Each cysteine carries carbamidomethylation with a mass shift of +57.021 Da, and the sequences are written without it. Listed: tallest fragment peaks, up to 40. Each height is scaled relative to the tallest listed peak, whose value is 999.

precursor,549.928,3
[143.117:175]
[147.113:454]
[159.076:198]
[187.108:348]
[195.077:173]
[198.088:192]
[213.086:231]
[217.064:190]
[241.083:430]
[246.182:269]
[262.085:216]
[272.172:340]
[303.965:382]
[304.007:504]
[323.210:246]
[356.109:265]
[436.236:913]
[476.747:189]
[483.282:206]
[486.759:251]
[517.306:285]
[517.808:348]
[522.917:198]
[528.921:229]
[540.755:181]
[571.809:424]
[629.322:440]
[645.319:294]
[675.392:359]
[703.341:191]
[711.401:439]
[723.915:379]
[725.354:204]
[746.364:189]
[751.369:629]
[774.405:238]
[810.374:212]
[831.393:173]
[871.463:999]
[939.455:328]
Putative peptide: M[+15.9949]NEDGLTPEQRVDK, 99%
Calculated monoisotopic mass: 1646.7570 Da
Backbone bonds with an ion: 8 of 13
Protein: Visinin-like protein 1 (VSNL1, P62763)
Protein positions: 140-153
Measured neutral mass: 1646.762 Da
Order taken from the database: M1-N2, G5-L6, E9-Q10, R11-D13
Marked peaks: y7 at 871.46; y7++ at 436.24; y1 at 147.11; y11++ at 629.32; y10++ at 571.81; y4 at 517.31; y8++ at 486.76; y6 at 774.41; b2 at 262.09; internal PEQRVD at 725.35; b2-CH4SO at 198.09

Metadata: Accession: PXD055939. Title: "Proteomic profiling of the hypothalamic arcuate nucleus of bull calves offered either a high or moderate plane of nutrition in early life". Sample: Bos taurus. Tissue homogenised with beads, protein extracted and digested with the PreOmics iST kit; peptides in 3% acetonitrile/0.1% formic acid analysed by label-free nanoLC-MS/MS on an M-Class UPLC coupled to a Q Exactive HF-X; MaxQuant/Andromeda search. Recorded for this sample: material: hypothalamic arcuate nucleus. Cleavage enzyme: trypsin. These are HCD spectra.